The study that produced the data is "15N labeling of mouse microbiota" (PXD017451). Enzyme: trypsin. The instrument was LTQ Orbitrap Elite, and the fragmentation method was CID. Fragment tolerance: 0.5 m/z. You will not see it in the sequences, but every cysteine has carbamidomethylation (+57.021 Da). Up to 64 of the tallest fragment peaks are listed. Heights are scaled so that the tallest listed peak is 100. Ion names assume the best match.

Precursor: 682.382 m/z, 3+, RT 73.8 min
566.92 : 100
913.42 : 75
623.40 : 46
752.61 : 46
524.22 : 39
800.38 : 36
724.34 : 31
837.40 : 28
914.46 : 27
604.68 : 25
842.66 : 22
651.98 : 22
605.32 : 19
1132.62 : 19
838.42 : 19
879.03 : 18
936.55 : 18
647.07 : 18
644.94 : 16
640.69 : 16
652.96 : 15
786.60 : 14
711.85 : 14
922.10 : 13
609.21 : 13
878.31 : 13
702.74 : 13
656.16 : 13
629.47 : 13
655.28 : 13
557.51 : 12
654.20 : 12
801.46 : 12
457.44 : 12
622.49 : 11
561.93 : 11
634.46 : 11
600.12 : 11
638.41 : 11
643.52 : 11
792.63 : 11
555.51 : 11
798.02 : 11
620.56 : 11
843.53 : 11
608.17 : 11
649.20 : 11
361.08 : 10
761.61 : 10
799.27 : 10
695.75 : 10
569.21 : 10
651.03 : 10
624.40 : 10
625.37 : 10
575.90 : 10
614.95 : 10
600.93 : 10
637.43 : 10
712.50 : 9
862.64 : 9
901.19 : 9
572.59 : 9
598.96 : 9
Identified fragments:
361.08 y3 +ADR
524.22 y4 +Y
724.34 y6 +TV
837.40 y7 +I
936.55 y8 +V
1132.62 y10 +PV
566.92 y10^2
800.38 b8
913.42 b9 +I
457.44 b9^2
555.51 b11^2 +PV
711.85 b14^2 +VIT
761.61 b15^2 +V
752.61 b15-18^2
605.32 y5-18 or b12^2
623.40 y11^2 or y5
801.46 b8 isotope
838.42 y7 isotope
914.46 b9 isotope
Possible identities: {"TADKGDVIIPVVITVYADR": "secure, 99%"}
Modified residues: none; Formula: C92H153N23O29; Calculated monoisotopic mass: 2044.1205 Da; Intensity explained: 51%; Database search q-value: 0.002; Observed mass: 2044.124 Da